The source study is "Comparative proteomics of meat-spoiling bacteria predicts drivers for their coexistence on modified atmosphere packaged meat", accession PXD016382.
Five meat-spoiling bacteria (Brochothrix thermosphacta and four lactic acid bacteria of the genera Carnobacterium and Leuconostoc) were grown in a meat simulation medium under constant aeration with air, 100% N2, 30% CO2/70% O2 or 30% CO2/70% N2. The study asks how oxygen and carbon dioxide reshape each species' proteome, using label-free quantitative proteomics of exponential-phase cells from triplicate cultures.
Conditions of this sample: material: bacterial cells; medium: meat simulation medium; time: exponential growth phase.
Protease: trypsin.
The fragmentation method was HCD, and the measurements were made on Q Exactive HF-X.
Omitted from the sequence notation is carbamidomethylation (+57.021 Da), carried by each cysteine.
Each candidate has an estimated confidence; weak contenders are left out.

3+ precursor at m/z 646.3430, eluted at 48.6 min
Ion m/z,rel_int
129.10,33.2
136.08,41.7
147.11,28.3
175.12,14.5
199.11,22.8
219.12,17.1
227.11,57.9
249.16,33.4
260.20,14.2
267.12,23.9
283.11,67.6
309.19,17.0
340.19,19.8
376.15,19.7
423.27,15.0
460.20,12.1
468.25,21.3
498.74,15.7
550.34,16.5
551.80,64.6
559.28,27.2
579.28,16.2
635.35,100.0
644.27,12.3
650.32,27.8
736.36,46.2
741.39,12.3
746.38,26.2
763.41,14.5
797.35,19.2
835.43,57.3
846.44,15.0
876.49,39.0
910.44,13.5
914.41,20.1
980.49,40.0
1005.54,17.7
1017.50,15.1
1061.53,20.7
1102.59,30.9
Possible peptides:
#1 YLKDTDVPELQPDYLK (high, 99%)
Monoisotopic mass: 1935.9830 Da
Mass error: +12.5 ppm
Protein: CAP-Gly protein (RAK27_13375, A0AAW9K871)
Protein positions: 176-191
Order taken from the database: Y1-D6, P12-D13
Annotated peaks: 147.11 -> y1, 260.20 -> y2, 423.27 -> y3, 635.35 -> y5, 763.41 -> y6, 876.49 -> y7, 1005.54 -> y8, 1102.59 -> y9, 551.80 -> y9(2+), 736.36 -> b6, 835.43 -> b7, 1061.53 -> b9, 129.10 -> y1-H2O, 746.38 -> y6-NH3, 249.16 -> a2, 199.11 -> PE-CO internal, 227.11 -> PE internal, 340.19 -> PEL internal, 376.15 -> PDY internal, 468.25 -> PELQ internal, 136.08 -> imm. Y